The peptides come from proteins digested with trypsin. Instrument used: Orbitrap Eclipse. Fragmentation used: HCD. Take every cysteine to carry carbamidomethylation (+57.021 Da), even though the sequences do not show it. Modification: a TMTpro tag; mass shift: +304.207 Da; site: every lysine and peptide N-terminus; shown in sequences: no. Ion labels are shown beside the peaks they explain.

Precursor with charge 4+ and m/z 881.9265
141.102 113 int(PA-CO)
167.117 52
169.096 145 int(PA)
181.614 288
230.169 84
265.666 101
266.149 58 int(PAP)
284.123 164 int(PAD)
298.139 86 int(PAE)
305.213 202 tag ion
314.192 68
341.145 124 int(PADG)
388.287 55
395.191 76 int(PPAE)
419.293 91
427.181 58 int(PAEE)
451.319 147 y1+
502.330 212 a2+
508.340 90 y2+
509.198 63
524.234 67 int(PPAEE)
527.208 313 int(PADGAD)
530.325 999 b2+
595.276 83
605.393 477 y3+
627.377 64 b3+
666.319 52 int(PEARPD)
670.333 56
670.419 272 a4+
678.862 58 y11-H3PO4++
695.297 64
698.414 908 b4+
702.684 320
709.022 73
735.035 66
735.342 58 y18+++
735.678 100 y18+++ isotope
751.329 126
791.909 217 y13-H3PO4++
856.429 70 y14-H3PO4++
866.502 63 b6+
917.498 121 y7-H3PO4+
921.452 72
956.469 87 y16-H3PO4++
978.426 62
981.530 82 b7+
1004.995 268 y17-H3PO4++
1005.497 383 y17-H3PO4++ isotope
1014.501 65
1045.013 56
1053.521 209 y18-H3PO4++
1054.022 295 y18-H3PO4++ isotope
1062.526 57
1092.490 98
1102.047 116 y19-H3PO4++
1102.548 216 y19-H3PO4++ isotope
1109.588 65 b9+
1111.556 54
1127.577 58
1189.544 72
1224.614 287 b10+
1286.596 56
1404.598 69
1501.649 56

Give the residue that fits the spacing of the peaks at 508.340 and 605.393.
Taking the difference yields 97.053, in agreement with proline (P), residue mass 97.053.

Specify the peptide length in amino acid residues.
29 residues long.

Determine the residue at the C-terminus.
Lysine, written K.

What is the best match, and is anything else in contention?
PQPAPADGADPPPAEEPEARPDGEGS(ph)PGK - 99%

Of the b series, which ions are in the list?
b2, b3, b4, b6, b7, b9 and b10.

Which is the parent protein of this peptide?
Breakpoint cluster region protein (BCR, P11274), residues 97 to 125.

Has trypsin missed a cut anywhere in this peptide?
None.